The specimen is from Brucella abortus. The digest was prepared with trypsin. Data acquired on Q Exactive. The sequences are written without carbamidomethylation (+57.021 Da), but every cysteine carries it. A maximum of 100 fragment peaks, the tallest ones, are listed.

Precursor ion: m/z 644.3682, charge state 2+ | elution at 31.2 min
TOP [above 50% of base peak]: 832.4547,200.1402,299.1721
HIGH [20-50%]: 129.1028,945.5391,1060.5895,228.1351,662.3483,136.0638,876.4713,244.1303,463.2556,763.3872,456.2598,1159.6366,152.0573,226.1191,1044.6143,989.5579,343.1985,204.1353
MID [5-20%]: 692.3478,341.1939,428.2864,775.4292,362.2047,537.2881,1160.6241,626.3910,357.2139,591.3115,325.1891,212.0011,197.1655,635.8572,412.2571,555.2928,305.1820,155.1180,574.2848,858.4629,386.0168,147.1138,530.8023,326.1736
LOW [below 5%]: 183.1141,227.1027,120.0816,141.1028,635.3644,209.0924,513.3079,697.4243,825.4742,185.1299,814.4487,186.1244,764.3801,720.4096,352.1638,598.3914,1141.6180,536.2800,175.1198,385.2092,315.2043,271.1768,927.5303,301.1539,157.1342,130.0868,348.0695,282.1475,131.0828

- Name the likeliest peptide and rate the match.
  1) KDVLGIAQTGTGK	secure

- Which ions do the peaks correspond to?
  129.1028 [y1-H2O] | 130.0868 [y1-NH3] | 147.1138 [y1] | 157.1342 [int IA-CO] | 185.1299 [int IA] | 186.1244 [y2-H2O] | 204.1353 [y2] | 226.1191 [b2-H2O] | 227.1027 [b2-NH3] | 244.1303 [b2] | 301.1539 [int AQT] | 305.1820 [y3] | 315.2043 [a3] | 325.1891 [b3-H2O] | 326.1736 [b3-NH3] | 343.1985 [b3] | 362.2047 [y4] | 385.2092 [int DVLG] | 463.2556 [y5] | 513.3079 [b5] | 574.2848 [y6-NH3] | 591.3115 [y6] | 598.3914 [a6] | 626.3910 [b6] | 635.3644 [precursor-H2O++] | 635.8572 [precursor-NH3++] | 662.3483 [y7] | 697.4243 [b7] | 775.4292 [y8] | 814.4487 [y9-H2O] | 825.4742 [b8] | 832.4547 [y9] | 927.5303 [y10-H2O] | 945.5391 [y10] | 1044.6143 [y11] | 1141.6180 [b12] | 1159.6366 [y12]
Probable co-eluting peptide: NIAIIAHVDHGK [z=2] - 228.1351 [b2] | 299.1721 [b3] | 341.1939 [y3] | 412.2571 [b4] | 555.2928 [y5] | 692.3478 [y6] | 763.3872 [y7] | 876.4713 [y8] | 989.5579 [y9] | 1060.5895 [y10]